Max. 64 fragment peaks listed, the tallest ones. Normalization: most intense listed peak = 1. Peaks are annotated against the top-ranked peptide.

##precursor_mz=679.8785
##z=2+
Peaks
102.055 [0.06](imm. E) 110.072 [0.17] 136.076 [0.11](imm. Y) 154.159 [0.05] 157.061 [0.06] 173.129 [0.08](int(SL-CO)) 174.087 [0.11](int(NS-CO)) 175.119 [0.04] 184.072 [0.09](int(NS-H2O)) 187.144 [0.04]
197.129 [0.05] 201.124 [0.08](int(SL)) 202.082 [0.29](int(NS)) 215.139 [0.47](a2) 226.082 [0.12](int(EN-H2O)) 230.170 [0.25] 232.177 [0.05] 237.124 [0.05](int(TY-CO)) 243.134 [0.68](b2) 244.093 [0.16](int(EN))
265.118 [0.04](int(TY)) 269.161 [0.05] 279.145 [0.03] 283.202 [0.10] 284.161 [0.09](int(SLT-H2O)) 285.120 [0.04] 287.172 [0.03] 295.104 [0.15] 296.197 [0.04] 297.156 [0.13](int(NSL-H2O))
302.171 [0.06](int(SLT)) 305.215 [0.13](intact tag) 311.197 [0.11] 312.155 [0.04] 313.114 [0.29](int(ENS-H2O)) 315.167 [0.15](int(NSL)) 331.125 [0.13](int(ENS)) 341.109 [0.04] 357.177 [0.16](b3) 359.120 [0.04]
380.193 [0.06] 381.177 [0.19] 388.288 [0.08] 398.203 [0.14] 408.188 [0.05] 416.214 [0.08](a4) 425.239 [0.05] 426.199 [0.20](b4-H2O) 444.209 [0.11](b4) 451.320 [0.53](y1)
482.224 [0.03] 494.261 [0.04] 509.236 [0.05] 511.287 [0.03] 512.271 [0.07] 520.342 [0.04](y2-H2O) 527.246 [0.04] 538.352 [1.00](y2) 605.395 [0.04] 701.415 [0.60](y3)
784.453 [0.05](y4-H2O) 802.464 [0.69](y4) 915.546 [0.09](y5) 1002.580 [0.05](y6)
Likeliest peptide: IENSLTYSK[TMTpro] - 0.99
Molecular formula: C54[13C]7H100N12[15N]2O20
Monoisotopic mass: 1357.7414 Da
Mass error: +0.8 ppm
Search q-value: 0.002
Source protein: ELMO domain-containing protein 2 (ELMOD2, Q8IZ81)
Residues: 47-55
Neutral mass: 1357.742 Da
Residues whose order the peaks leave open: I1-E2

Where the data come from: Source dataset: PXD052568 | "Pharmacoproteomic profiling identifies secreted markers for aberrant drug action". Origin (species): Homo sapiens. Experimental condition: strain: HepaRG. Proteolysis was carried out with trypsin.